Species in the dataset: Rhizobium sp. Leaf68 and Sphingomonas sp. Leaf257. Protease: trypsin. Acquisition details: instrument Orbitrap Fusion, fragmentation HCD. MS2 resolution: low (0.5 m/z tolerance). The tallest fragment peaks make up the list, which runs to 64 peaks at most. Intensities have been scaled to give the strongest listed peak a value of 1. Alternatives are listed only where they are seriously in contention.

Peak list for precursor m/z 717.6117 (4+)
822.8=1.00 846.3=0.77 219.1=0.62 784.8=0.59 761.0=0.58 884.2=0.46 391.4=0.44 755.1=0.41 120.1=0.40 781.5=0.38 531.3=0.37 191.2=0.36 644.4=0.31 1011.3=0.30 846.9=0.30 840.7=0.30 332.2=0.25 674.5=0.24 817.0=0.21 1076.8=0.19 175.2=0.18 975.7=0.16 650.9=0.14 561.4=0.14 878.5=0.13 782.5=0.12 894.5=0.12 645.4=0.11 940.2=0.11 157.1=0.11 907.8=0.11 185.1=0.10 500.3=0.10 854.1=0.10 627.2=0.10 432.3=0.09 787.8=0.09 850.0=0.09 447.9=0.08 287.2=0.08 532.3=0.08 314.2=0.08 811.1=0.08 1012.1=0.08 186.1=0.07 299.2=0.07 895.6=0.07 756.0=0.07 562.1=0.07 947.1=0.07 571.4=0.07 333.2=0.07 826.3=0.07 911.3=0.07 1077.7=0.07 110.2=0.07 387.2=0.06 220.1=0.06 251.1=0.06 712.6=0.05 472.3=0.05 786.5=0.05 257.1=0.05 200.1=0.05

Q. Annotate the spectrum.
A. 175.2 -> y1 +R; 432.3 -> y4 +AAD; 531.3 -> y5 +V; 644.4 -> y6 +I; 781.5 -> y7 +H; 391.4 -> y7^2; 894.5 -> y8 +L; 447.9 -> y8^2; 561.4 -> y10^2 +NL; 854.1 -> y16^2; 940.2 -> y18^2 +GD; 627.2 -> y18^3; 975.7 -> y19^2 +A; 1011.3 -> y20^2 +A; 674.5 -> y20^3; 1076.8 -> y21^2 +M; 761.0 -> y22^3 +Q; 784.8 -> y23^3 +A; 822.8 -> y24^3 +N; 846.3 -> y25^3 +A; 884.2 -> y26^3 +L; 907.8 -> y27^3 +A; 219.1 -> b2 +FA; 332.2 -> b3 +L; 157.1 -> y1-H2O; 314.2 -> b3-H2O; 500.3 -> b5-NH3; 571.4 -> b6-NH3; 191.2 -> a2; 120.1 -> immonium F; 532.3 -> y5 M+1; 645.4 -> y6 M+1; 782.5 -> y7 M+1; 895.6 -> y8 M+1

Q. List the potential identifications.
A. FALANAQMAAGDRDGAADNLLHIVAADR
Match probability: 0.99
Close rivals: none in contention

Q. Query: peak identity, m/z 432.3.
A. m/z 432.3 is y4: the last 4 residues (AADR), charge 1+.

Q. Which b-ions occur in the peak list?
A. b2 and b3.

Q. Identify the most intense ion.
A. Assignment for m/z 822.8: y24^3, i.e. the last 24 residues (NAQMAAGDRDGAADNLLHIVAADR), charge 3+.

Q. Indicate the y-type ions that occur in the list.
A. y1, y4, y5, y6, y7, y8, y10, y16, y18, y19, y20, y21, y22, y23, y24, y25, y26 and y27.